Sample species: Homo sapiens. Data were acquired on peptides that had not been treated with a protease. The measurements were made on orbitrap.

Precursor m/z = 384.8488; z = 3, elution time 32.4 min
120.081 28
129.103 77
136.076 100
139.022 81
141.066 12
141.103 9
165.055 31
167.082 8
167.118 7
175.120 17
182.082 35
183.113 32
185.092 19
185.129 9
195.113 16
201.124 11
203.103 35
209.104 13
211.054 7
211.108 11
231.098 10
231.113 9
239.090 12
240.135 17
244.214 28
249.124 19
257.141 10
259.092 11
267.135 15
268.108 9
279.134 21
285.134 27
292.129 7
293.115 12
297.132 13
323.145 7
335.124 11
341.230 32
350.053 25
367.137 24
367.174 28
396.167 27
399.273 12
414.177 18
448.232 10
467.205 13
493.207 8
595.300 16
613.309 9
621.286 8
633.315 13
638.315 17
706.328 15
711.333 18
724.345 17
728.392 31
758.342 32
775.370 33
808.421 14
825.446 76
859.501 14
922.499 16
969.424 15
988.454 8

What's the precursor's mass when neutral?
First m/z − 1.00728, then × 3: 1151.525 Da.

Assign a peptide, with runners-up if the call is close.
#1 TEFHAKEQY (prob. 99%)

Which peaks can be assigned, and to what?
120.081 imm F, 136.076 imm Y, 182.082 y_1, 203.103 a_2, 231.098 b_2, 292.129 y_2-H2O, 293.115 y_2-NH3, 396.167 EFH-H2O internal, 414.177 EFH internal, 621.286 y_5-NH3, 638.315 y_5, 758.342 y_6-NH3, 775.370 y_6

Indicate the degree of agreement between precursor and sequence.
Calc. m/z 384.8489, error -0.1 ppm.